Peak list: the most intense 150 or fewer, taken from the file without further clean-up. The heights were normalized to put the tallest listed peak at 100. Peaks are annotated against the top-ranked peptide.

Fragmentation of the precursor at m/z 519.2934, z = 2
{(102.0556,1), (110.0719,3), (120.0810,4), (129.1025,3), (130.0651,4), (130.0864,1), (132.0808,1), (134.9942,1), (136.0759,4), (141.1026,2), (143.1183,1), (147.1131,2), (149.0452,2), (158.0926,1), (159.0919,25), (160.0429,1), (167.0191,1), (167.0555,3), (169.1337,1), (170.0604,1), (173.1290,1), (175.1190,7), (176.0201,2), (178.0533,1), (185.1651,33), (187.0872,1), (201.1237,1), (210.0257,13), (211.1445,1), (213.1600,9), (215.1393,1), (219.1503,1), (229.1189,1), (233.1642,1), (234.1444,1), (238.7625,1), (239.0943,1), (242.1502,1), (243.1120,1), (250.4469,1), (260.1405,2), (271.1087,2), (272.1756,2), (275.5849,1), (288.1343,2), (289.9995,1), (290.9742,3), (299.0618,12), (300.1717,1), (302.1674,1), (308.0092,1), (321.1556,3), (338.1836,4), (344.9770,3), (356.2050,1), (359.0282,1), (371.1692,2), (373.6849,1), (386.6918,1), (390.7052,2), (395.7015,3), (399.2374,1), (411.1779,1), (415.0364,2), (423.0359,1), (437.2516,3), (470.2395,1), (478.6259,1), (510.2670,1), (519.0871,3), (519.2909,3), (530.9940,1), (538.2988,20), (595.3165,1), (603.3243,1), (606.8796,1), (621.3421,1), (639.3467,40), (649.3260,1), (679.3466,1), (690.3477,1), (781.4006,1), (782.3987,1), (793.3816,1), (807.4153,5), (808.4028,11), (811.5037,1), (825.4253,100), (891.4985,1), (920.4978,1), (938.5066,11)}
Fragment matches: Y immonium = 136.0759; y1-NH3+ = 158.0926; W immonium = 159.0919; internal-TV-CO = 173.1290; y1+ = 175.1190; a2+ = 185.1651; internal-TV = 201.1237; b2+ = 213.1600; internal-WT-CO = 260.1405; internal-LW-CO = 272.1756; internal-WT = 288.1343; internal-LW = 300.1717; y2-NH3+ = 321.1556; y2+ = 338.1836; b3+ = 399.2374; y3+ = 437.2516; precursor++ = 519.2909; y4+ = 538.2988; y5-H2O+ = 621.3421; y5+ = 639.3467; y6-H2O+ = 807.4153; y6-NH3+ = 808.4028; y6+ = 825.4253; y7-H2O+ = 920.4978; y7+ = 938.5066
First choice: VLWTTVYR (very high)
Formula: C50H76N12O12 | Theoretical neutral mass: 1036.5706 Da | Precursor mass error: +1.6 ppm | Taxon: Acanthamoeba castellanii | Neutral mass: 1036.572 Da

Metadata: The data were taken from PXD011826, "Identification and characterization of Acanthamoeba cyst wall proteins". The sample under study is from Acanthamoeba castellanii str. Neff. Sample conditions: strain: Neff; material: purified mature cyst walls. The digesting enzyme was trypsin.